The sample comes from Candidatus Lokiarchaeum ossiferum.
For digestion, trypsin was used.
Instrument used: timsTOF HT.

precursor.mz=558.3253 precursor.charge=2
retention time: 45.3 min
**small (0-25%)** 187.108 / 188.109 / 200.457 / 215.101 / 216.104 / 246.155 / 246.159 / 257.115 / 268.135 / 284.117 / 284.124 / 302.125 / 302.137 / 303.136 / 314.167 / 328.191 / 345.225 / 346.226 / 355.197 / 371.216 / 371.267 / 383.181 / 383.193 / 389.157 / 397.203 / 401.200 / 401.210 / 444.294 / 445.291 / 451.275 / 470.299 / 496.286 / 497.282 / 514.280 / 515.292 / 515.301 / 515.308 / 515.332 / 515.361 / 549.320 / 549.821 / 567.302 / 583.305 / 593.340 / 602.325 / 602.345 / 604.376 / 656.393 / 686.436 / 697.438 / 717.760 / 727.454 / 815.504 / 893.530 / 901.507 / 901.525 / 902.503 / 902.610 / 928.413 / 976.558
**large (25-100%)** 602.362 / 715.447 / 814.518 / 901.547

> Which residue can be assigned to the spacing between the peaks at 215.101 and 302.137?
The step is 87.036; serine (S) has residue mass 87.032 and matches it.

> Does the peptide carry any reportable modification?
None to report.

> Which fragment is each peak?
246.155 y2 +AR, 345.225 y3 +V, 444.294 y4 +V, 515.332 y5 +A, 602.362 y6 +S, 715.447 y7 +I, 814.518 y8 +V, 901.547 y9 +S, 451.275 y9²⁺, 215.101 b2 +DV, 302.137 b3 +S, 401.200 b4 +V, 514.280 b5 +I, 697.438 y7-H2O, 284.124 b3-H2O, 383.193 b4-H2O, 496.286 b5-H2O, 583.305 b6-H2O, 187.108 a2, 549.320 precursor-H2O²⁺, 549.821 precursor-NH3²⁺

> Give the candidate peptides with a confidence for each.
1. DVSVISAVVAR	99%

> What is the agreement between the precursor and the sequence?
Error +1.3 ppm vs. calculated m/z 558.3246.

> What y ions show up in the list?
y2, y3, y4, y5, y6, y7, y8 and y9.

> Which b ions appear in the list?
b2, b3, b4 and b5.

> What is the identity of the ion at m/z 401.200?
Peak at m/z 401.200, assigned b4: the first 4 residues (DVSV), charge 1+.